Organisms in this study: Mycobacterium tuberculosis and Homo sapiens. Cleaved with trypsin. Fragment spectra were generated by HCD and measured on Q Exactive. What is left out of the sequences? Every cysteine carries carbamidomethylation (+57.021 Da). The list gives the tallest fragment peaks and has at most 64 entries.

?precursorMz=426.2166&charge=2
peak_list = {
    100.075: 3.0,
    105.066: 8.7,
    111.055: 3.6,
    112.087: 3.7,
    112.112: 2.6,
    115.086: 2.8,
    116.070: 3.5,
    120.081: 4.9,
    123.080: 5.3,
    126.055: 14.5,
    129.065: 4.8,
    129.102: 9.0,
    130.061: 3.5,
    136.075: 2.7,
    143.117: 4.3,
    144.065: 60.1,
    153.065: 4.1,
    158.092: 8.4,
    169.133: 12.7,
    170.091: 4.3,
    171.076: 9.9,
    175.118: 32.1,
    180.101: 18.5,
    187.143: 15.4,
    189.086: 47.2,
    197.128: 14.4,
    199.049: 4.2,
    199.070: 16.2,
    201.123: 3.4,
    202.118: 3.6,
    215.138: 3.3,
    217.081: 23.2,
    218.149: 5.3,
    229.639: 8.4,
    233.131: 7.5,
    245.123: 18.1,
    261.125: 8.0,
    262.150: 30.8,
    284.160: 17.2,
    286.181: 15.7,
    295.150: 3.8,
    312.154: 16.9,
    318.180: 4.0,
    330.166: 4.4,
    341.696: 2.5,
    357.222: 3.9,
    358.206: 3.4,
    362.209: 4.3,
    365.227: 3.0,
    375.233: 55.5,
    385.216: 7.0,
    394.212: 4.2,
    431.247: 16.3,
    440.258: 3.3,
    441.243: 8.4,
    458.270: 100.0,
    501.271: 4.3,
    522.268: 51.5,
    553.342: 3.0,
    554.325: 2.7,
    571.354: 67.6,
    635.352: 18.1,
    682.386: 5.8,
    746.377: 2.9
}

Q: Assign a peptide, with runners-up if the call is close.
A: DTLM(+15.99)ISR (0.99)

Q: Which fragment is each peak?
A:
* 112.087 = immonium R-NH3
* 158.092 = y1-NH3
* 175.118 = y1
* 189.086 = a2
* 199.070 = b2-H2O
* 217.081 = b2
* 245.123 = y2-NH3
* 262.150 = y2
* 286.181 = y5-CH4SO++
* 312.154 = b3-H2O
* 318.180 = y5++
* 330.166 = b3
* 357.222 = y3-H2O
* 358.206 = y3-NH3
* 375.233 = y3
* 458.270 = y4-CH4SO
* 522.268 = y4
* 571.354 = y5-CH4SO
* 635.352 = y5

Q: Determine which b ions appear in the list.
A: b2 and b3.

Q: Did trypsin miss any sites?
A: No, none.

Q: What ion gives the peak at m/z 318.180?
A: Ion y5++ is the peak at m/z 318.180: the last 5 residues (LMISR), charge 2+.

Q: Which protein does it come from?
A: Immunoglobulin gamma-1 heavy chain (P0DOX5, Homo sapiens), residues 251 to 257; it is shared, with other genes numbering 4.